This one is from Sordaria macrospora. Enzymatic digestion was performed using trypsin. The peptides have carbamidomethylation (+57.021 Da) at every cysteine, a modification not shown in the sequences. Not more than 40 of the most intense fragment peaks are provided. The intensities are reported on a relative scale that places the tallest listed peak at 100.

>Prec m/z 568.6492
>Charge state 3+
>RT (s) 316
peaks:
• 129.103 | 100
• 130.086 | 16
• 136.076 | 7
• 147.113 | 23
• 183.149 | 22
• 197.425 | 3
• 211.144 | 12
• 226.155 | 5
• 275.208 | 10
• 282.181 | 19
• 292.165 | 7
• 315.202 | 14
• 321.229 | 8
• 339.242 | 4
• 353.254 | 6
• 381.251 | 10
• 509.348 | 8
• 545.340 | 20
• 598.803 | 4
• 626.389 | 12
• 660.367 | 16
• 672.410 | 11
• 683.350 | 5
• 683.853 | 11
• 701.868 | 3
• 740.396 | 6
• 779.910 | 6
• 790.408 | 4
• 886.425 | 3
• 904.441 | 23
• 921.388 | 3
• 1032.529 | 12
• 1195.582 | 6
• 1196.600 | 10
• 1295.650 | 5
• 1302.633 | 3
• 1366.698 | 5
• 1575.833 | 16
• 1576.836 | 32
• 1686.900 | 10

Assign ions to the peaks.
129.103 [y1-H2O], 130.086 [y1-NH3], 136.076 [immonium Y], 147.113 [y1], 183.149 [int(PI-CO)], 211.144 [int(PI)], 226.155 [b2], 275.208 [y2], 282.181 [int(PIA)], 292.165 [int(YK)], 321.229 [b3-H2O], 339.242 [b3], 381.251 [int(PIAV)], 509.348 [b5], 545.340 [y5], 660.367 [y6], 672.410 [b6], 683.350 [y12(2+)], 779.910 [y14-NH3(2+)], 886.425 [y8-H2O], 904.441 [y8], 1032.529 [y9], 1195.582 [y10], 1575.833 [y14]

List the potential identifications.
KPIAVYKDEN[+0.9840]GNVKK (prob. 98%)

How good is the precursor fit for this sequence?
Theoretical m/z = 568.6491, thus error = +0.2 ppm.

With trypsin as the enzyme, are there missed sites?
The enzyme failed to cut after K7 and K14, giving a count of 2.

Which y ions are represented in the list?
y1, y2, y5, y6, y8, y9, y10, y12 and y14.

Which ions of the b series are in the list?
b2, b3, b5 and b6.